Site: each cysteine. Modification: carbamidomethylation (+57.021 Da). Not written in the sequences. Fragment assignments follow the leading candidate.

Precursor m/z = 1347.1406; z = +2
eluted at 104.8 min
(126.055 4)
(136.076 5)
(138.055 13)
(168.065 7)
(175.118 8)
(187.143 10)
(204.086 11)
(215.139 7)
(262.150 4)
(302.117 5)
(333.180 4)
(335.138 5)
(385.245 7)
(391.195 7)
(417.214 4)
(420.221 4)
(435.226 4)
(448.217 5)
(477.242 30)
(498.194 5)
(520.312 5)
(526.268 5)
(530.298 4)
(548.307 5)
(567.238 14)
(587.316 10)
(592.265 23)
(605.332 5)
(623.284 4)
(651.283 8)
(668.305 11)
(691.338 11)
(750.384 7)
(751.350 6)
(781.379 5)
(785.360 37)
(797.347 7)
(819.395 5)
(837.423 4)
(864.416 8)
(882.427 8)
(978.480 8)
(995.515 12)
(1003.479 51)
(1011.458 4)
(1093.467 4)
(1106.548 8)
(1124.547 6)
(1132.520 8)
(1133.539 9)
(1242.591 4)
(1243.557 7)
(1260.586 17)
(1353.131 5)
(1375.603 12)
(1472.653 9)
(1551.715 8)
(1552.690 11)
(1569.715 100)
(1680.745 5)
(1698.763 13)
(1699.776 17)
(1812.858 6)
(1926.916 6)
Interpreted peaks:
| m/z | ion |
|---|---|
| 175.118 | y1 |
| 262.150 | y2 |
| 477.242 | y4 |
| 592.265 | y5 |
| 691.338 | y6 |
| 819.395 | y7 |
| 1003.479 | y9 |
| 1132.520 | y10 |
| 1260.586 | y11 |
| 1375.603 | y12 |
| 1472.653 | y13 |
| 1569.715 | y14 |
| 785.360 | y14++ |
| 1698.763 | y15 |
| 215.139 | b2 |
| 385.245 | b4 |
| 548.307 | b5 |
| 605.332 | b6 |
| 882.427 | b8 |
| 995.515 | b9 |
| 1124.547 | b10 |
| 1242.591 | y11-H2O |
| 1243.557 | y11-NH3 |
| 1551.715 | y14-H2O |
| 1552.690 | y14-NH3 |
| 1680.745 | y15-H2O |
| 530.298 | b5-H2O |
| 587.316 | b6-H2O |
| 750.384 | b7-H2O |
| 864.416 | b8-H2O |
| 978.480 | b9-NH3 |
| 1106.548 | b10-H2O |
| 187.143 | a2 |
| 520.312 | a5 |
| 391.195 | internal-YNI |
| 448.217 | internal-GYNI |
| 498.194 | internal-YGYN |
| 567.238 | internal-PPDQE |
| 136.076 | Imm-Y |
| 1699.776 | y15 13C |
Shortlist:
  TLLGYGYNIEPPDQEPSQVDSQSR (very high)
Modified residues: none | Elemental formula: C116H177N31O43 | Theoretical neutral mass: 2692.2617 Da | Precursor error: +1.9 ppm | Explained intensity: 79% | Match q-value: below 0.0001 | Organism: Mus musculus | Observed mass: 2692.267 Da

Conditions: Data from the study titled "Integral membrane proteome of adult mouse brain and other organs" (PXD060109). The biological material was derived from Mus musculus. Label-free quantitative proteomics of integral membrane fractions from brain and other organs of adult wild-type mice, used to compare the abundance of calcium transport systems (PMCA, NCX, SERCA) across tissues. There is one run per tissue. Conditions of this sample: genotype: wild type; material: skeletal muscle; extract: integral membrane fraction (carbonate-extracted); time: adult. Digest: trypsin.